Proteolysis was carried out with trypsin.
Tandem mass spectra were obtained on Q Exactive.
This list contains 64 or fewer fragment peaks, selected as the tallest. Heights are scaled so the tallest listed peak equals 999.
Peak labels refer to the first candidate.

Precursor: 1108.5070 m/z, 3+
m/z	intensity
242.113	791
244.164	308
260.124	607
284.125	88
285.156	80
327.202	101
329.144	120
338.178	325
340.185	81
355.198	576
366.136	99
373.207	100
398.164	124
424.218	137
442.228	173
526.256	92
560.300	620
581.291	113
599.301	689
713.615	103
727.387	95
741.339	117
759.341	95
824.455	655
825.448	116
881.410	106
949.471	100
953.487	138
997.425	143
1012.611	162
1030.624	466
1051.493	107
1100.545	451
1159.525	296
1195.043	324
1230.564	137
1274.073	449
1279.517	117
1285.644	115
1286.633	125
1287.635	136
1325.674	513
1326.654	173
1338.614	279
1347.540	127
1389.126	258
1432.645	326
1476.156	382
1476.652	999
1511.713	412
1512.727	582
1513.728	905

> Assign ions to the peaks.
244.164	y2
599.301	y5
727.387	y6
824.455	y7
953.487	y8
1325.674	y12
1051.493	y18 2+
1159.525	y20 2+
1195.043	y21 2+
1230.564	y22 2+
1274.073	y23 2+
1338.614	y24 2+
1389.126	y25 2+
1432.645	y26 2+
260.124	b3
373.207	b4
1476.156	b28 2+
581.291	y5-H2O
242.113	b3-H2O
355.198	b4-H2O
442.228	b5-H2O
759.341	b8-H2O
1476.652	b28 2+ isotope

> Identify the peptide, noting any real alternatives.
#1 SATLSSTESAASEMQEEMKGSVEEPKPEEPK (very strong)

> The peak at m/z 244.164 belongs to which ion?
The ion at m/z 244.164 is y2, corresponding to the last 2 residues (PK), charge 1+.